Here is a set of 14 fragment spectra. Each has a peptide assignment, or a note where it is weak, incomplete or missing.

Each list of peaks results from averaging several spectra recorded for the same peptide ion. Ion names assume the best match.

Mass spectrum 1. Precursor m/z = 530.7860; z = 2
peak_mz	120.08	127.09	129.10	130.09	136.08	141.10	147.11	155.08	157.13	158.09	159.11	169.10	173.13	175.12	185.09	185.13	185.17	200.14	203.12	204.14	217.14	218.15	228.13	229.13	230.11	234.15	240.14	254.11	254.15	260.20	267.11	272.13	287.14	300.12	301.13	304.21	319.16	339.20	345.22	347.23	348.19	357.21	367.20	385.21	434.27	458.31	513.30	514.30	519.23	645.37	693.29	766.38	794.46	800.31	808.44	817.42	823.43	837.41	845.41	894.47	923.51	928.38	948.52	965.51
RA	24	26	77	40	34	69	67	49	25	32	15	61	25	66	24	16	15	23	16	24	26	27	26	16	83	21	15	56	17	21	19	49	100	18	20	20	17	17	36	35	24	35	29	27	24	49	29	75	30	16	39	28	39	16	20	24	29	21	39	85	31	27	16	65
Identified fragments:
  175.12 y1
  345.22 y3
  458.31 y4
  794.46 y8
  923.51 y9
  267.11 b2
  158.09 y1-NH3
Assignment: HEAGHAIIGR
Confidence: 90%
Bond coverage: 5 of 9

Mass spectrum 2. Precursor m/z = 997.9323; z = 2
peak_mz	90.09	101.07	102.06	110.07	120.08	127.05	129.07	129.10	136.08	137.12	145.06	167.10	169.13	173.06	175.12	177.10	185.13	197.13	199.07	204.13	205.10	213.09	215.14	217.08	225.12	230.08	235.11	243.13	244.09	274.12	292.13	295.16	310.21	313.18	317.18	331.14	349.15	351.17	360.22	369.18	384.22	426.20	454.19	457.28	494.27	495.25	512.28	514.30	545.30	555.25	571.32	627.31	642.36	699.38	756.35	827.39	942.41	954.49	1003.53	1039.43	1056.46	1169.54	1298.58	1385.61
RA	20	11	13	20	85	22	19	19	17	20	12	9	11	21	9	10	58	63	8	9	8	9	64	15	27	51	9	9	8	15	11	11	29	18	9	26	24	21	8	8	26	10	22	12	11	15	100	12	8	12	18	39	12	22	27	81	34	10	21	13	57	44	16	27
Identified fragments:
  175.12 y1
  243.13 b2
  225.12 b2-H2O
  454.19 b5-H2O
  102.06 a1
  215.14 a2
  101.07 imm Q
  120.08 imm F
Assignment: EIGN(+0.98)GF(+0.98)SELNDAEDQAQR
Confidence: 55%
Could also be: something else [45%]

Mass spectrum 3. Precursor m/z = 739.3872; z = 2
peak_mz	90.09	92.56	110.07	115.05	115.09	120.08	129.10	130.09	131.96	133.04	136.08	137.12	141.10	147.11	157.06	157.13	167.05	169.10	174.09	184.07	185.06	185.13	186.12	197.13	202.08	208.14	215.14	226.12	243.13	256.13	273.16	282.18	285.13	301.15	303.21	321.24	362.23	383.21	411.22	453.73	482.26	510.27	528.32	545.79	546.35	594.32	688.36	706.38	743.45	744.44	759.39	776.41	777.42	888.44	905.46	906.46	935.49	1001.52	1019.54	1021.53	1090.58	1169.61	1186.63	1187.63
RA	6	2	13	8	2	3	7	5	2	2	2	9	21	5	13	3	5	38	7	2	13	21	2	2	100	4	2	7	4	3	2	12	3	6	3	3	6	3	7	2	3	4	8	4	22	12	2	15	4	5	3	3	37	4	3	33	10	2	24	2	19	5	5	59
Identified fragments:
  202.08 b2
  301.15 b3
  184.07 b2-H2O
  185.06 b2-NH3
  174.09 a2
  273.16 a3
  282.18 int PAL
  362.23 int PQK(+8.01)
  411.22 int PALE
  482.26 int PALEA
  133.04 imm C(cam)
Assignment: SNVPALEAC(+57.02)PQK(+8.01)R
Confidence: 45%
Could also be: IYSAVSRM(+15.99)HNRK [20%]; something else [35%]
Different peptides fit this precursor.

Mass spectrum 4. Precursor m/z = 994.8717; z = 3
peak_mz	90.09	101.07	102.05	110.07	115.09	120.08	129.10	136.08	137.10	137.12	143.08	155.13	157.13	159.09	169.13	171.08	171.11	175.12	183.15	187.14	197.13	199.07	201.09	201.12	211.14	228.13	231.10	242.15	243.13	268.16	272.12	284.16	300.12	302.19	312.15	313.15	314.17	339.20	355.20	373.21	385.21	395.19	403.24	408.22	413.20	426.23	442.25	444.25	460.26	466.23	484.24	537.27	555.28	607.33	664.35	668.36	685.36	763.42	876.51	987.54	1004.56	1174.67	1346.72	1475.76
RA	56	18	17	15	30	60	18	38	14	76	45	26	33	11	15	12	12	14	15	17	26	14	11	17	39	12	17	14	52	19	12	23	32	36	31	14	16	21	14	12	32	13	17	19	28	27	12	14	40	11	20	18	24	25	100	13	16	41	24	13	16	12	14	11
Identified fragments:
  155.13 y1
  302.19 y2
  403.24 y3
  460.26 y4
  607.33 y5
  664.35 y6
  763.42 y7
  876.51 y8
  1004.56 y9
  1174.67 y11
  1346.72 y13
  1475.76 y14
  143.08 b2
  385.21 b4
  137.12 y1-H2O
  442.25 y4-H2O
  373.21 y7-H2O++
  987.54 y9-NH3
  555.28 b6-H2O
  668.36 b7-H2O
  115.09 a2
  314.17 int ALE
  101.07 imm Q
  102.05 imm E
  120.08 imm F
Assignment: AALESTLAAITESLK(+8.01)EGDAVQLVGFGTFK(+8.01)
Confidence: 99%
Bond coverage: 14 of 28

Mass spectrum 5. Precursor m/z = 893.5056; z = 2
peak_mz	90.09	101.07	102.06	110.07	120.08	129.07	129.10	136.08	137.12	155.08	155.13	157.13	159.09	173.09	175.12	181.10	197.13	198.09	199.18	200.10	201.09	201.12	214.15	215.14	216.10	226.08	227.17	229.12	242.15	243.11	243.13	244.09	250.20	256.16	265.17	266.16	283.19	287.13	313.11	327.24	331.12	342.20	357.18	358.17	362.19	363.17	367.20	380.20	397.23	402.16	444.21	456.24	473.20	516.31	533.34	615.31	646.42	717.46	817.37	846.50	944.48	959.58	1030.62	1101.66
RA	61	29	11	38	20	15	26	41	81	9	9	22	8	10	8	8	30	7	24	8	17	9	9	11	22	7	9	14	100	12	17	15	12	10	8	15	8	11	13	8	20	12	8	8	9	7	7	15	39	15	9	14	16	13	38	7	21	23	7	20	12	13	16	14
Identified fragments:
  155.13 y1
  283.19 y2
  397.23 y3
  533.34 y4
  646.42 y5
  717.46 y6
  846.50 y7
  959.58 y8
  1030.62 y9
  1101.66 y10
  129.07 b2
  242.15 b3
  137.12 y1-H2O
  265.17 y2-H2O
  266.16 y2-NH3
  380.20 y3-NH3
  516.31 y4-NH3
  101.07 a2
  214.15 a3
  256.16 int AAI
  287.13 int SQA
  313.11 int DSQ-H2O
  331.12 int DSQ
  342.20 int LID
  358.17 int SQAA
  402.16 int DSQA
  444.21 int IDSQ
  102.06 imm E
Assignment: GALIDSQAAIEALK(+8.01)NQK(+8.01)
Confidence: 99%
Bond coverage: 12 of 16

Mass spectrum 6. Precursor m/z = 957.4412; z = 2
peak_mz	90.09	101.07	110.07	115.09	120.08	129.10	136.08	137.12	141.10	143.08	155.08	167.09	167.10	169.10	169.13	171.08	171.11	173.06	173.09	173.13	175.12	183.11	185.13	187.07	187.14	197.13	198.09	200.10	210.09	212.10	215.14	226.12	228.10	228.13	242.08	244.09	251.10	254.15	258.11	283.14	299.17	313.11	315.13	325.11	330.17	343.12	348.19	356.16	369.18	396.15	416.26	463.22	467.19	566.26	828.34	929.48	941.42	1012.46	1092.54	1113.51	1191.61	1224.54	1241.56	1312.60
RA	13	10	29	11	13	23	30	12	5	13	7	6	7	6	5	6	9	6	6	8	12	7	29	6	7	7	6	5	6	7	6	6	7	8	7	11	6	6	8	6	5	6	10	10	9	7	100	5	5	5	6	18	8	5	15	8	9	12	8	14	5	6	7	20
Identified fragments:
  185.13 y1
  348.19 y2
  463.22 y3
  828.34 y6
  941.42 y7
  1012.46 y8
  1113.51 y9
  1241.56 y10
  1312.60 y11
  143.08 b2
  258.11 b3
  315.13 b4
  1224.54 y10-NH3
  115.09 a2
  155.08 int TA-H2O
  171.11 int VA
  173.06 int DG
  173.09 int TA
  187.07 int AD
  200.10 int AQ
  244.09 int ADG
  251.10 int SY
  299.17 int VAQ
  101.07 imm Q
  136.08 imm Y
Assignment: AADGSTVAQTALSYDDYR(+10.01)
Confidence: 99%
Bond coverage: 12 of 17

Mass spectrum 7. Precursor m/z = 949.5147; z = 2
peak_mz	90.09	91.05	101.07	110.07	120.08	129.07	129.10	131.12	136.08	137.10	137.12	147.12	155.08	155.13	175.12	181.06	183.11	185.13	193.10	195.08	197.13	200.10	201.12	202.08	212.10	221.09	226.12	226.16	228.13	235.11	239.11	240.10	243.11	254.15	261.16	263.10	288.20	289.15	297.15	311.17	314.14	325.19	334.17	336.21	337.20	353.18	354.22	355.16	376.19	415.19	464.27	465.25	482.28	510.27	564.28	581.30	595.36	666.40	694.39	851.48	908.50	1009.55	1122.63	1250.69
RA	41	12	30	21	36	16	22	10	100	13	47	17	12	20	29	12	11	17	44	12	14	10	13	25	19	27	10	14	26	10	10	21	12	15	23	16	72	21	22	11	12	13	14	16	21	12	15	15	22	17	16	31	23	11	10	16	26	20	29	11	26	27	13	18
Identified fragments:
  155.13 y1
  226.16 y2
  354.22 y3
  482.28 y4
  595.36 y5
  666.40 y6
  851.48 y8
  908.50 y9
  1009.55 y10
  1122.63 y11
  1250.69 y13
  221.09 b2
  334.17 b3
  137.12 y1-H2O
  336.21 y3-H2O
  337.20 y3-NH3
  464.27 y4-H2O
  465.25 y4-NH3
  193.10 a2
  243.11 int GGQ
  314.14 int GGQA
  101.07 imm Q
  136.08 imm Y
Assignment: GYINSLGALTGGQALQQAK(+8.01)
Confidence: 99%
Bond coverage: 13 of 18

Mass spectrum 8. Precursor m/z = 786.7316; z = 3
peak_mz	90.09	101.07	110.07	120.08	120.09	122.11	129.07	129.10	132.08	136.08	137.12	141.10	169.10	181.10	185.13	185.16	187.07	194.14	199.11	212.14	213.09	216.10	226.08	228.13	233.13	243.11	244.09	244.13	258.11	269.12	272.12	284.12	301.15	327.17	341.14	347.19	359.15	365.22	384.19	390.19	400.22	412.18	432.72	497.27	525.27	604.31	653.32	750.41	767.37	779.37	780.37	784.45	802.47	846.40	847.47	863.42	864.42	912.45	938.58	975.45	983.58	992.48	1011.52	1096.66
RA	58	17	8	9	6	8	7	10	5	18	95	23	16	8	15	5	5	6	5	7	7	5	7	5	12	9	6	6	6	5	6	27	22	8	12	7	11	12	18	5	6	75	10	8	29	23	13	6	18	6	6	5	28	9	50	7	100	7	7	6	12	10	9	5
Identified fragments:
  185.13 y1
  400.22 y3
  604.31 y5
  767.37 y6
  384.19 y6++
  864.42 y7
  432.72 y7++
  992.48 y8
  194.14 b2
  912.45 b10
  1011.52 b11
  975.45 y8-NH3
  244.13 int SGV
  101.07 imm Q
  120.08 imm F
  136.08 imm Y
Assignment: GK(+8.01)GTVSTESGVLNQQPYGFNTR(+10.01)
Confidence: 90%
Bond coverage: 9 of 21

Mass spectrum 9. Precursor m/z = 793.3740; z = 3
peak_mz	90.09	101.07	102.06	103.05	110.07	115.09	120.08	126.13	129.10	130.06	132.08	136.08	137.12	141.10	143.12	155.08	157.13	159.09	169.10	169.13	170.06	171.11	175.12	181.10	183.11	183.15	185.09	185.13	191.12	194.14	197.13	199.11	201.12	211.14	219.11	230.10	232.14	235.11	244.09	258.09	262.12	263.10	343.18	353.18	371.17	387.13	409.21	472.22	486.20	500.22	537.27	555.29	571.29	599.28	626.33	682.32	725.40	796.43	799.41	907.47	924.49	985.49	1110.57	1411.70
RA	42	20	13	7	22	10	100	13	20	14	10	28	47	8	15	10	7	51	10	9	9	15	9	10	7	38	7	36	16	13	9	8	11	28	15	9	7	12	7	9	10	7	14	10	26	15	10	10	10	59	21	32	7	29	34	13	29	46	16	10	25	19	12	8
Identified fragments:
  185.13 y1
  799.41 y7
  985.49 y8
  1411.70 y12
  682.32 y18+++
  219.11 b2
  191.12 a2
  343.18 int VWG
  472.22 int EVWG
  101.07 imm Q
  102.06 imm E
  110.07 imm H
  120.08 imm F
  159.09 imm W
Assignment: FADFATQDAPTEVWGTHFTAR(+10.01)
Confidence: 90%
Bond coverage: 6 of 20

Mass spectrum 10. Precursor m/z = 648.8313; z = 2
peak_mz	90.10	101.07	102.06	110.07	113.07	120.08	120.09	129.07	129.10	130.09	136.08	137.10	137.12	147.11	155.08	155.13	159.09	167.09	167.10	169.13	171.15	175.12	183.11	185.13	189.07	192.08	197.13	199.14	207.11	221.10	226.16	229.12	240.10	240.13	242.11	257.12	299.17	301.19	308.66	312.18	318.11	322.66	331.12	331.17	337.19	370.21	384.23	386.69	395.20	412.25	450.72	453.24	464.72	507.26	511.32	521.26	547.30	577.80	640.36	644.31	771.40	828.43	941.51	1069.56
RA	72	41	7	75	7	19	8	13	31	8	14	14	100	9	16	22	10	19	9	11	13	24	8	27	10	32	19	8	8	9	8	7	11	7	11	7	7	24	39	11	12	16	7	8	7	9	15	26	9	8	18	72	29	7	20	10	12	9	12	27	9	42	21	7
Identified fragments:
  155.13 y1
  226.16 y2
  384.23 y4
  547.30 y5
  137.12 y1-H2O
  331.17 b3-H2O
  136.08 imm Y
  159.09 imm W
Assignment: PK(+8.01)DNTWYTGAK(+8.01)
Confidence: 90%
Bond coverage: 4 of 10

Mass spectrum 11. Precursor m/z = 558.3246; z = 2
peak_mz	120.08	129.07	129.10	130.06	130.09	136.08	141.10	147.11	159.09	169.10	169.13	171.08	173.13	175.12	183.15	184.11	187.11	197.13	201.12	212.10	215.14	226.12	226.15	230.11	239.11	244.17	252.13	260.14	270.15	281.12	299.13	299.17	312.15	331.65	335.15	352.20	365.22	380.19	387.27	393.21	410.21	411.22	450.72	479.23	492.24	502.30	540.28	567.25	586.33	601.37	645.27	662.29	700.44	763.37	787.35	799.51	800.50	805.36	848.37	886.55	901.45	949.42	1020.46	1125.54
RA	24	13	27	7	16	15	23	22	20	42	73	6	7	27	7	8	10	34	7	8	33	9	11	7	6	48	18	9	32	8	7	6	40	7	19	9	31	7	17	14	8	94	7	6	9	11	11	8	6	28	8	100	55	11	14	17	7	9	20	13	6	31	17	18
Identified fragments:
  175.12 y1
  387.27 y3
  502.30 y4
  601.37 y5
  700.44 y6
  799.51 y7
  886.55 y8
  129.07 b2
  230.11 b3
  212.10 b3-H2O
  299.13 b4-H2O
  800.50 y7 isotope
Assignment: AGTSVVVDVLR
Confidence: 99%
Bond coverage: 8 of 10

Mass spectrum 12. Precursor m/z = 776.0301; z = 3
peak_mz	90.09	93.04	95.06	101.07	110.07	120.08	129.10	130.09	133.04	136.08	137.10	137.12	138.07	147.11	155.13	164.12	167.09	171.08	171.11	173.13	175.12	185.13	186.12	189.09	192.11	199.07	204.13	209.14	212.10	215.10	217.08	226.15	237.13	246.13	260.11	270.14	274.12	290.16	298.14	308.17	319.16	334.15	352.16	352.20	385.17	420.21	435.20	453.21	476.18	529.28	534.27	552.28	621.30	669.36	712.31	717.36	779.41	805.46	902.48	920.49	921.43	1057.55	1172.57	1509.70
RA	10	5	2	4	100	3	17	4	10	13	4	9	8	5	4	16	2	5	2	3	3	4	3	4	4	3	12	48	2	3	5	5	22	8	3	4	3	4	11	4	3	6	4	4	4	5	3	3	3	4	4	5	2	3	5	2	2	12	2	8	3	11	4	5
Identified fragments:
  147.11 y1
  237.13 b2
  352.16 b3
  453.21 b4
  552.28 b5
  712.31 b6
  129.10 y1-H2O
  130.09 y1-NH3
  334.15 b3-H2O
  435.20 b4-H2O
  534.27 b5-H2O
  209.14 a2
  189.09 int DT-CO
  199.07 int DT-H2O
  215.10 int VD
  217.08 int DT
  246.13 int C(+57.02)I-CO
  260.11 int VC(+57.02)
  274.12 int C(+57.02)I
  476.18 int DTVC(+57.02)
  101.07 imm Q
  110.07 imm H
  133.04 imm C(cam)
  136.08 imm Y
Assignment: HVDTVC(+57.02)ISSYDHDNQR(+10.01)ELK
Confidence: 90%
Bond coverage: 6 of 18

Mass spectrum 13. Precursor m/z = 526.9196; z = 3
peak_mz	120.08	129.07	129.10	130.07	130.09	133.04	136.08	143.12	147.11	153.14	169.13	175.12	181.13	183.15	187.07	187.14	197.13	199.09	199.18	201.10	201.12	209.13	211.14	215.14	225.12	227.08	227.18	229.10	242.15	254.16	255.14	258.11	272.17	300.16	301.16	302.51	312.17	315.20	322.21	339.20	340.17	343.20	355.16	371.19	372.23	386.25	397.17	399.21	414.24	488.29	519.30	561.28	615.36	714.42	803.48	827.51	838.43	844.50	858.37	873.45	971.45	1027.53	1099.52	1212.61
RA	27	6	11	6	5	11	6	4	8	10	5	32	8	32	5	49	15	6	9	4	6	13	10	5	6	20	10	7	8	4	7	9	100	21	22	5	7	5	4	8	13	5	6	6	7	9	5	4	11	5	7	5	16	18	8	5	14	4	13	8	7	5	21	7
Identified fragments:
  147.11 y1
  315.20 y3
  372.23 y4
  519.30 y5
  873.45 y9
  229.10 b2
  399.21 b4
  129.10 y1-H2O
  130.09 y1-NH3
  201.12 y2-NH3
  201.10 a2
  120.08 imm F
  133.04 imm C(cam)
Assignment: PMIGFC(+57.02)PGAEFGPAK
Confidence: 90%
Bond coverage: 7 of 14

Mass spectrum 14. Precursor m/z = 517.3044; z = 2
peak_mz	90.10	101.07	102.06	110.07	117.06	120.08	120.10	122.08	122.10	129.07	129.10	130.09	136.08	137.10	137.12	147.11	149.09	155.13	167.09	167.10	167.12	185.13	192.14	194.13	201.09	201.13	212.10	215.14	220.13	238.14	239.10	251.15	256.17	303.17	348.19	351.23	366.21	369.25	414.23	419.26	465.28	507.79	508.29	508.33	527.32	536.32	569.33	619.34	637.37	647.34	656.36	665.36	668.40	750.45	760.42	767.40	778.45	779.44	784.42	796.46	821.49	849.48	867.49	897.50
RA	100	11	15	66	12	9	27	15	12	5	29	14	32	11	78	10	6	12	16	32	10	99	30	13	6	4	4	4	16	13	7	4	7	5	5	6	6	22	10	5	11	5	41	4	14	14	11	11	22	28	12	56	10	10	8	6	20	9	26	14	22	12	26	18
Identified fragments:
  185.13 y1
  256.17 y2
  369.25 y3
  569.33 y5
  668.40 y6
  796.46 y7
  867.49 y8
  366.21 b3
  465.28 b4
  536.32 b5
  665.36 b6
  778.45 b7
  849.48 b8
  167.12 y1-H2O
  508.33 a5
  637.37 a6
  750.45 a7
  821.49 a8
  101.07 imm Q
  102.06 imm E
  779.44 b7 isotope
Assignment: R(+10.01)AQVAELAR(+10.01)
Confidence: 99%
Bond coverage: 8 of 8

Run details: Sample source (organism): Escherichia coli. The method of fragmentation was HCD.